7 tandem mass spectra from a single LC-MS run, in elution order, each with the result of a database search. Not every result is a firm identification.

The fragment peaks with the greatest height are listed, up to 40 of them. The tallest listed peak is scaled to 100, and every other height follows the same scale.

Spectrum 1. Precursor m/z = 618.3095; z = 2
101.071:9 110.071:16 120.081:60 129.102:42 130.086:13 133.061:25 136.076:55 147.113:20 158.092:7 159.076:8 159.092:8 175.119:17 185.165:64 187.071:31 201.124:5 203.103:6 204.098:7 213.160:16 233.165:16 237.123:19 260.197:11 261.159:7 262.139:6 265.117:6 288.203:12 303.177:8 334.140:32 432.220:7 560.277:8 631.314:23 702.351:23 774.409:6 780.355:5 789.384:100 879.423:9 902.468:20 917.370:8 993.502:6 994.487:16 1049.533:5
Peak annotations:
mz,ion
175.119,y1 +R
303.177,y3 +AG
432.220,y4 +E
560.277,y5 +Q
631.314,y6 +A
702.351,y7 +A
789.384,y8 +S
902.468,y9 +I
1049.533,y10 +F
187.071,b2 +GE
334.140,b3 +F
158.092,y1-NH3
159.076,a2
201.124,internal IS
233.165,internal FI-CO
261.159,internal FI
101.071,Imm-Q
120.081,Imm-F
Possible sequences:
#1 GEFISAAQEAGR [90%]
Source protein: Pup--protein ligase (pafA, P9WNU7)

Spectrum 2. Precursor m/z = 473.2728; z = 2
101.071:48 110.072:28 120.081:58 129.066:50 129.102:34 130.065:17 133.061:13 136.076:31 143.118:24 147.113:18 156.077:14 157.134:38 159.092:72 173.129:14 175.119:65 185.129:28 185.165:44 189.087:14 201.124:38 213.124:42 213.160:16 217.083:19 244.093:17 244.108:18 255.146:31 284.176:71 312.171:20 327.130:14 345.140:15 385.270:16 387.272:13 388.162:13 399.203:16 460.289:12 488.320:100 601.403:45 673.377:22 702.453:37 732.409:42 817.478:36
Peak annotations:
mz,ion
175.119,y1 +R
387.272,y3 +VI
488.320,y4 +T
601.403,y5 +I
702.453,y6 +T
817.478,y7 +D
129.066,b2 +GA
244.093,b3 +D
345.140,b4 +T
327.130,b4-H2O
101.071,a2
Possible sequences:
#1 GADTITVIR [99%]
Source protein: Probable fatty acyl-CoA transferase Rv3272 (Rv3272, P96877)

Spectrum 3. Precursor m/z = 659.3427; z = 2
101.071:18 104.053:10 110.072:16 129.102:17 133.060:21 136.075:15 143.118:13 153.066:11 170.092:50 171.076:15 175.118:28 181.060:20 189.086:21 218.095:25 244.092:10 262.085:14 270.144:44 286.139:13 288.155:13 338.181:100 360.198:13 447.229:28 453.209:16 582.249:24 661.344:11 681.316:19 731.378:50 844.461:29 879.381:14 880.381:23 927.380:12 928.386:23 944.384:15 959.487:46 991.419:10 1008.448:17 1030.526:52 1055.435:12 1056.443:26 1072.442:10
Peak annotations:
mz,ion
175.118,y1 +R
360.198,y3 +GQ
447.229,y4 +S
731.378,y7 +ANV
844.461,y8 +L
959.487,y9 +D
1030.526,y10 +A
189.086,b2 +ST
288.155,b3 +V
171.076,b2-H2O
270.144,b3-H2O
286.139,internal VAD
101.071,Imm-Q
Possible sequences:
#1 STVADLANVSGQR [99%]
Source protein: Probable cytosol aminopeptidase (pepA, P9WHT3)

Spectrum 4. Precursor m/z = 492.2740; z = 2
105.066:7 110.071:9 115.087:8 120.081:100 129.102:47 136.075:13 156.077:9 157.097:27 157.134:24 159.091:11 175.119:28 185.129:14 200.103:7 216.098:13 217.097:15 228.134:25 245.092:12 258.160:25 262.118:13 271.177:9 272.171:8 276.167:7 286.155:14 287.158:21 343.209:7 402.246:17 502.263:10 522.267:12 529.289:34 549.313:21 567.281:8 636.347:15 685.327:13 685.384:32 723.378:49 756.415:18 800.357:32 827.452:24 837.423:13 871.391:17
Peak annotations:
mz,ion
175.119,y1 +R
272.171,y2 +P
343.209,y3 +A
529.289,y4 +W
685.384,y6 +GV
756.415,y7 +A
827.452,y8 +A
157.097,b2 +GV
228.134,b3 +A
129.102,a2
200.103,internal AAG
159.091,Imm-W
Possible sequences:
#1 GVAAGVWAPR [99%]
Source protein: Hydroxylase (Rv3094c, O05773)

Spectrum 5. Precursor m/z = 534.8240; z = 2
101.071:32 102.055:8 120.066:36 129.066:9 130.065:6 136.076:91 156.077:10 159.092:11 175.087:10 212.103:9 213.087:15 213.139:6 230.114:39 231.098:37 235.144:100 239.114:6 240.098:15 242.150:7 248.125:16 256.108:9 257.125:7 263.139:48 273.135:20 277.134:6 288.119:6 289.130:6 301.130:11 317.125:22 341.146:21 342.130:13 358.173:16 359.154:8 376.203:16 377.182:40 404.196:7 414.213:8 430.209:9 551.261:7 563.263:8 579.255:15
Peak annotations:
mz,ion
288.119,b3 +TDA
Possible sequences:
#1 TDALIIGPLR [45%]
#2 another sequence or form [55%]

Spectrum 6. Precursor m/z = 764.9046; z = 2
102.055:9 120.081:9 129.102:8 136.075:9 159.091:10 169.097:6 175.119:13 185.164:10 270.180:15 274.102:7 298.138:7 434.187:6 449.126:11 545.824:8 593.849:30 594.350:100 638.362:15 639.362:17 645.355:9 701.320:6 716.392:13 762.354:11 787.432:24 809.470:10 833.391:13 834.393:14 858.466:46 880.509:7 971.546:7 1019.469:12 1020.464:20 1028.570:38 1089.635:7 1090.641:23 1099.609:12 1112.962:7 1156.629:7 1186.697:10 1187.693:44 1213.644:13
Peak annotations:
mz,ion
175.119,y1 +R
645.355,y5
716.392,y6 +A
787.432,y7 +A
858.466,y8 +A
971.546,y9 +L
1028.570,y10 +G
1099.609,y11 +A
1156.629,y12 +G
1213.644,y13 +G
169.097,b2-H2O
298.138,b3-H2O
102.055,Imm-E
Possible sequences:
#1 VSEGGAGLAAALEEVR [99%]
Source protein: Glutamate synthase [NADPH] large chain (gltB, P96218)
Another precursor seems to contribute: TGDSFWAAADQMAR [z=2] - b3 274.102, y7 762.354, y8 833.391, y9 1019.469

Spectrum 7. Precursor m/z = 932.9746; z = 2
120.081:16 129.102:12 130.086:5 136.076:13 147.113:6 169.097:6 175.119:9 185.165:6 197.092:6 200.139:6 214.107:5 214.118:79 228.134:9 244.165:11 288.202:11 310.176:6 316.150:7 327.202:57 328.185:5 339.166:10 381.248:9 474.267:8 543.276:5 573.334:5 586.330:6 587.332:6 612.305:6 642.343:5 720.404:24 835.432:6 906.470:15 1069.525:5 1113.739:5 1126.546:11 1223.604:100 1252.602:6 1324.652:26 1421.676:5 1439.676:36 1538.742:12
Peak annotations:
mz,ion
175.119,y1 +R
288.202,y2 +L
474.267,y4 +GE
573.334,y5 +V
720.404,y6 +F
835.432,y7 +D
906.470,y8 +A
1069.525,y9 +Y
1126.546,y10 +G
1223.604,y11 +P
612.305,y11 2+
1324.652,y12 +T
1439.676,y13 +D
1538.742,y14 +V
214.118,b2 +VN
327.202,b3 +L
642.343,b6 +VDT
1421.676,y13-H2O
197.092,b2-NH3
310.176,b3-NH3
200.139,internal NL-CO
228.134,internal NL
316.150,internal VDT
328.185,internal LVD
120.081,Imm-F
136.076,Imm-Y
Possible sequences:
#1 VNLVDTPGYADFVGELR [99%]
Source protein: Elongation factor G-like protein (Rv0120c, P9WNM9)

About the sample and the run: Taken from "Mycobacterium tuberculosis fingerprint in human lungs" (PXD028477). Organisms in this study: Homo sapiens and Mycobacterium tuberculosis H37Rv. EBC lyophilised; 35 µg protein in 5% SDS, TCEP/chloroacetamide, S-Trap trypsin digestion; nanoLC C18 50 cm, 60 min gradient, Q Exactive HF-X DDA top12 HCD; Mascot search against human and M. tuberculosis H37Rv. Sample details: material: exhaled breath condensate; extract: total protein, trypsin digest. Proteins were digested with trypsin. Instrument | Q Exactive HF-X.